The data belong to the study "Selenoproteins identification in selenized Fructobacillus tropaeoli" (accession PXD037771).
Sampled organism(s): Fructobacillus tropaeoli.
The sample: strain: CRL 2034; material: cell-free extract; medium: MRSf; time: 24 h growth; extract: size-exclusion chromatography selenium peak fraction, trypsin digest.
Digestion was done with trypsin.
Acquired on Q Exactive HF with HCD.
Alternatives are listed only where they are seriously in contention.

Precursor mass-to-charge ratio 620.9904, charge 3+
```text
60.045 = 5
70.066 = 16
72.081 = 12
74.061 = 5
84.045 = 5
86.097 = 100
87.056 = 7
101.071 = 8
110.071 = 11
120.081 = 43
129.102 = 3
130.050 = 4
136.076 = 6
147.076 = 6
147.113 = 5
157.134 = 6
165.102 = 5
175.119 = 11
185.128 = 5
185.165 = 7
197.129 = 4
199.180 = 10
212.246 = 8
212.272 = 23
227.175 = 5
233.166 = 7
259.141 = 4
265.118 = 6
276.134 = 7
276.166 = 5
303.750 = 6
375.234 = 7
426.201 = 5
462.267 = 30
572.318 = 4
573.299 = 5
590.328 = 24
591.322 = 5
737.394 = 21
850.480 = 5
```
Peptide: LTHQSTNSAALFQSVTR
Confidence in the match: 90%
Calculated mass: 1859.9490 Da; Mass error: +0.2 ppm; Bonds covered: 7 of 16; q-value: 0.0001; Source protein: Acetolactate synthase large subunit or other thiamine pyrophosphate-requiring enzyme (IlvB) (R53137_KAKDMLNK_00049, A0ABM9MLC6); Order not shown by the fragments: L1-A10
Assignments: 60.045 -> imm(S), 72.081 -> imm(V), 74.061 -> imm(T), 84.045 -> imm(Q-NH3), 86.097 -> imm(L/I), 87.056 -> imm(N), 101.071 -> imm(Q), 110.071 -> imm(H), 120.081 -> imm(F), 157.134 -> internal AL-CO, 175.119 -> y1, 185.128 -> internal AL, 197.129 -> b2-H2O, 259.141 -> y2-NH3, 276.134 -> internal FQ, 276.166 -> y2, 375.234 -> y3, 426.201 -> b8-H2O 2+, 462.267 -> y4, 572.318 -> y5-H2O, 573.299 -> y5-NH3, 590.328 -> y5, 737.394 -> y6, 850.480 -> y7